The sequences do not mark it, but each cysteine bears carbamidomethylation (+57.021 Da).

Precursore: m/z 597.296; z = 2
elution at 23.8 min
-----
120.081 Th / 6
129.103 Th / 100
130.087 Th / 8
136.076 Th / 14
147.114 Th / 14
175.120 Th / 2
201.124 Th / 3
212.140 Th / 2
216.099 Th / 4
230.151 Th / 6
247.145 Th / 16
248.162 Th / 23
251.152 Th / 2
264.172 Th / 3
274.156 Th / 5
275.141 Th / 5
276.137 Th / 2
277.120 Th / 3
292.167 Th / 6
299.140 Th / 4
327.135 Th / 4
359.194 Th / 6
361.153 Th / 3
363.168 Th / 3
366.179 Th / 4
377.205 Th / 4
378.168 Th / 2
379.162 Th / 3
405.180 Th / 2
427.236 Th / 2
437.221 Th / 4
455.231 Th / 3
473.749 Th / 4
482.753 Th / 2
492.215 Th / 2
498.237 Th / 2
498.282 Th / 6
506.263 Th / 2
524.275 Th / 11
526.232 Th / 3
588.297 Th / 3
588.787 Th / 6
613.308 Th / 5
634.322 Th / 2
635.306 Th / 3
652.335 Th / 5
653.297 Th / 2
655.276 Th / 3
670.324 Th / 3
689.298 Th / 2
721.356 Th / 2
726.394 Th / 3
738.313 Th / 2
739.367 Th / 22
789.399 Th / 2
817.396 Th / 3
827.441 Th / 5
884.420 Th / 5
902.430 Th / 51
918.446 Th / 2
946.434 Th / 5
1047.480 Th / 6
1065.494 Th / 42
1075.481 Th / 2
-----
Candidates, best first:
1) KYYSQFETK - 0.99
PTMs: none; Elemental formula: C56H80N12O17; Explained intensity: 87%; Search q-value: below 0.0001; Protein: Eukaryotic translation initiation factor 3 subunit B (LOC113494682, A0A7E5VL21); Location: 611-619; Measured neutral mass: 1192.577 Da; Order not shown by the fragments: none
Marked peaks: 120.081 = F immonium; 129.103 = y1-H2O; 130.087 = y1-NH3; 136.076 = Y immonium; 147.114 = y1; 216.099 = internal-SQ; 230.151 = y2-H2O; 248.162 = y2; 264.172 = a2; 274.156 = b2-H2O; 275.141 = b2-NH3; 276.137 = internal-QF; 277.120 = internal-FE; 292.167 = b2; 299.140 = internal-YY-CO; 327.135 = internal-YY; 359.194 = y3-H2O; 361.153 = internal-YSQ-H2O; 363.168 = internal-SQF; 377.205 = y3; 378.168 = internal-FET; 379.162 = internal-YSQ; 405.180 = internal-QFE; 427.236 = a3; 437.221 = b3-H2O; 455.231 = b3; 492.215 = internal-SQFE; 506.263 = y4-H2O; 524.275 = y4; 526.232 = internal-YSQF; 588.297 = parent-H2O^2; 588.787 = parent-NH3^2; 634.322 = y5-H2O; 635.306 = y5-NH3; 652.335 = y5; 653.297 = b5-NH3; 670.324 = b5; 721.356 = y6-H2O; 739.367 = y6; 789.399 = a6; 817.396 = b6; 884.420 = y7-H2O; 902.430 = y7; 918.446 = a7; 946.434 = b7; 1047.480 = b8; 1065.494 = y8

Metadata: In terms of species, the sample is from Trichoplusia ni. Sample conditions: strain: High Five cells; material: purified recombinant human UBR4/KCMF1/CALM1 complex with copurified insect proteins; extract: HisTrap affinity and size-exclusion purification. Proteolysis: trypsin. Instrument used: Orbitrap Exploris 480. Fragmentation used: HCD.